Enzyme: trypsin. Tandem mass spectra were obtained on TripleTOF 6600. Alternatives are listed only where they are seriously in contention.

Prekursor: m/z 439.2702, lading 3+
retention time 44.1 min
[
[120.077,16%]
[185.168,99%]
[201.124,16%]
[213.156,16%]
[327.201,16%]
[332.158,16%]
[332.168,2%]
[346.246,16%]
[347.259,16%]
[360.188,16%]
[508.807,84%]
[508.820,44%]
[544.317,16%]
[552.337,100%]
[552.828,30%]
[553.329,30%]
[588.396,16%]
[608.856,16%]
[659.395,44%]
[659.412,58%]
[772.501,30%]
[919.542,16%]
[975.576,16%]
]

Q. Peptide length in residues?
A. The peptide is 12 residues long.

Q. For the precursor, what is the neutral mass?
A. Neutral mass = 3 × (m/z − 1.00728) = 1314.789 Da.

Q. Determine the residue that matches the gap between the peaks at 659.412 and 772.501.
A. Delta = 113.089; match: leucine or isoleucine (L/I) (residue mass 113.084).

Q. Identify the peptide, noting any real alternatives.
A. VISPFLAELAKK
Match confidence: high, 99%
Alternatives: n/a

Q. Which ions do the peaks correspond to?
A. a2 185.168, internal IS 201.124, b2 213.156, internal SPF 332.158, y3 346.246, y9^2+ 508.807, b5 544.317, y10^2+ 552.337, y11^2+ 608.856, y6 659.412, y7 772.501, y8 919.542

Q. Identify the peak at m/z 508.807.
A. You are looking at y9^2+ at m/z 508.807, which corresponds to the last 9 residues (PFLAELAKK), charge 2+.

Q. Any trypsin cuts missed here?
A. After K11; 1 in total.

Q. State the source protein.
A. Thioredoxin H-type (TRXH, A0A438K236), residues 88 to 99; it is shared, with other genes numbering 3.

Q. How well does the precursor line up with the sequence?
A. m/z (calc) = 439.2710; error = -1.8 ppm.